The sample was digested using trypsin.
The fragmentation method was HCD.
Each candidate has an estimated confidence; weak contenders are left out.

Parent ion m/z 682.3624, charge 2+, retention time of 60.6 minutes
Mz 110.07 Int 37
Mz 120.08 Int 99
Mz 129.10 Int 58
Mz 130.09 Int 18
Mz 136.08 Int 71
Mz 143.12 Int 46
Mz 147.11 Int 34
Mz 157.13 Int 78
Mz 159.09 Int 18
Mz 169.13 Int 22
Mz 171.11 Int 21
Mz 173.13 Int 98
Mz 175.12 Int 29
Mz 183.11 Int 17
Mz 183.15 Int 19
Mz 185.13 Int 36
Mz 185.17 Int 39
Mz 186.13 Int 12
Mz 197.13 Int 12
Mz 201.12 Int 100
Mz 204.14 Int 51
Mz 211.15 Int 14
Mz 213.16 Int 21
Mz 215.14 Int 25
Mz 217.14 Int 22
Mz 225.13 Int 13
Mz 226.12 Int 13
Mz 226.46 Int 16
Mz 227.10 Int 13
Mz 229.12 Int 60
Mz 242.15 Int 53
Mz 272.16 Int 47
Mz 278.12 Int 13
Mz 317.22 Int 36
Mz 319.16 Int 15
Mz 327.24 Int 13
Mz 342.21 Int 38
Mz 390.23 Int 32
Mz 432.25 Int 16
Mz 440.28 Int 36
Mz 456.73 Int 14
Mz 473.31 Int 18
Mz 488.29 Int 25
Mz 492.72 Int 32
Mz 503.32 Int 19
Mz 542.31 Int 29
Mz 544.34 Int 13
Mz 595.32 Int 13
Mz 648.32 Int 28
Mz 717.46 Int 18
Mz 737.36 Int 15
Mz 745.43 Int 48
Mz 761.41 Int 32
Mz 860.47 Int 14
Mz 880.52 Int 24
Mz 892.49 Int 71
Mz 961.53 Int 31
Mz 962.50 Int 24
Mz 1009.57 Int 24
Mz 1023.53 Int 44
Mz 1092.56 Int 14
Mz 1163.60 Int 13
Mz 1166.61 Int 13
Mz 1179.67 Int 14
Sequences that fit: {"SLAMTVLSEIGDK": 0.98}
Mods: none
Formula: C58H102N14O21S
Cleavages seen: 9 of 12
Order not fixed by the main ion series: S1-L2, S8-E9, G11-D12
Fragment annotation:
ion	m/z
y1	147.11
y3	319.16
y4	432.25
y6	648.32
y7	761.41
y8	860.47
y9	961.53
y10	1092.56
y11	1163.60
b2	201.12
b3	272.16
y1-H2O	129.10
y1-NH3	130.09
b2-H2O	183.11
a2	173.13
Likely co-fragmented peptide: ALGIEYTIISVGK (2+), giving b2 185.13, y2 204.14, b3 242.15, y4 390.23, y5 503.32, y7 717.46, y8 880.52, y9 1009.57, y11 1179.67